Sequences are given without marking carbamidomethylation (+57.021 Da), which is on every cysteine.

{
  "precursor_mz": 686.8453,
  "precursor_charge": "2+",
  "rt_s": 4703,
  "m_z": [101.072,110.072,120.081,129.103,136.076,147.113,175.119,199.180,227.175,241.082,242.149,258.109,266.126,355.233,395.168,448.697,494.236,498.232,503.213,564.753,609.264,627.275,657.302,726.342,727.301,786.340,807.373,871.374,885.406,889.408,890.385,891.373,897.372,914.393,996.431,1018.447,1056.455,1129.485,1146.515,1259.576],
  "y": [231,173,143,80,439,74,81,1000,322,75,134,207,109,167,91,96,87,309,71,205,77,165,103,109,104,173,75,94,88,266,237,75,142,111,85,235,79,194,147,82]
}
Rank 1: ILQEYVEHQVD (0.99)
Modified residues: none; Chemical formula: C61H93N15O21; Calculated monoisotopic mass: 1371.6670 Da; Explained intensity: 71%; Bond coverage: 7 of 10; From protein: Asparagine synthetase [glutamine-hydrolyzing] (ASNS, P08243); Location: 484-494; Measured neutral mass: 1371.676 Da; Order not fixed by the main ion series: H8-D11
Identified fragments:
y4 498.232
y5 +E 627.275
y6 +V 726.342
y7 +Y 889.408
y8 +E 1018.447
y9 +Q 1146.515
y10 +L 1259.576
b2 +IL 227.175
b3 +Q 355.233
y5-18 609.264
y9-17 1129.485
y9-18^2+ 564.753
a2 199.180
int LQ 242.149
int QE 258.109
int HQ 266.126
int EHQ 395.168
int VEHQ 494.236
imm. Q 101.072
imm. H 110.072
imm. Y 136.076

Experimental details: The sample under study is from Homo sapiens. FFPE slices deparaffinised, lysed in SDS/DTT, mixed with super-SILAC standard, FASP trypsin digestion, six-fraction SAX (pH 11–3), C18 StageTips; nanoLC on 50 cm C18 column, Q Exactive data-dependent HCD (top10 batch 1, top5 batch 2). The sample: material: formalin-fixed paraffin-embedded tumor tissue; clinical group: diffuse large B-cell lymphoma; mixed: patient tumor and super-SILAC cell line standard; extract: tryptic peptides, strong anion exchange fractionation. Precursors were fragmented using HCD.